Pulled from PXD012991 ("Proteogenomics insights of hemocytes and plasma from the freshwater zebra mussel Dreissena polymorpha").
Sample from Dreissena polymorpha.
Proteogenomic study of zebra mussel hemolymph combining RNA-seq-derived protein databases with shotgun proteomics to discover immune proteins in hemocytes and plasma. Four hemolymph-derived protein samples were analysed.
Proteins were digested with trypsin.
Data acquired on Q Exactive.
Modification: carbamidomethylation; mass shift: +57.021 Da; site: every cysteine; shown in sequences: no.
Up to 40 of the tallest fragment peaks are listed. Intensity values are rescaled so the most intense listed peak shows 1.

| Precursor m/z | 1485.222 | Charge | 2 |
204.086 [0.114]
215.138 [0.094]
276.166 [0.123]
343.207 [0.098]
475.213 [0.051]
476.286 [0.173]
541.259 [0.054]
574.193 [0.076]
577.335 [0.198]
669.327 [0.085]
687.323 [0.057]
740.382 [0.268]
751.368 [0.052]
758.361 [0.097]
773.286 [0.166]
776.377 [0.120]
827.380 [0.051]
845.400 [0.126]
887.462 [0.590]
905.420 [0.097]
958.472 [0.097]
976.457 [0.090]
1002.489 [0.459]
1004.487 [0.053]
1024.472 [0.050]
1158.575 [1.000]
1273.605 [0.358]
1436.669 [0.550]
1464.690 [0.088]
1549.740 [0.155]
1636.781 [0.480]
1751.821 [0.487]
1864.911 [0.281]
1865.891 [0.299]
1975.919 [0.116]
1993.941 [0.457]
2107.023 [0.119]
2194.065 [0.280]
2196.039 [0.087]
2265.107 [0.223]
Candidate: TISSSTQASIELDSLYDGVDFYTSITR
Match confidence: 0.50
Other candidates: TLSSSTQASIEIDSLYDGVDFYTSITR 0.50
Labelled peaks (top candidate): y10 1158.58, y7 887.46, y12 1436.67, y15 1751.82, y14 1636.78, y8 1002.49, y17 1993.94, y11 1273.61, y16 1864.91, y19 2194.07, y6 740.38, y20 2265.11, y5 577.34, y4 476.29, y13 1549.74, b9-18 845.40, y2 276.17, b8 776.38, y18 2107.02, y17-18 1975.92, b8-18 758.36, b10-18 958.47, b2 215.14, b7-18 687.32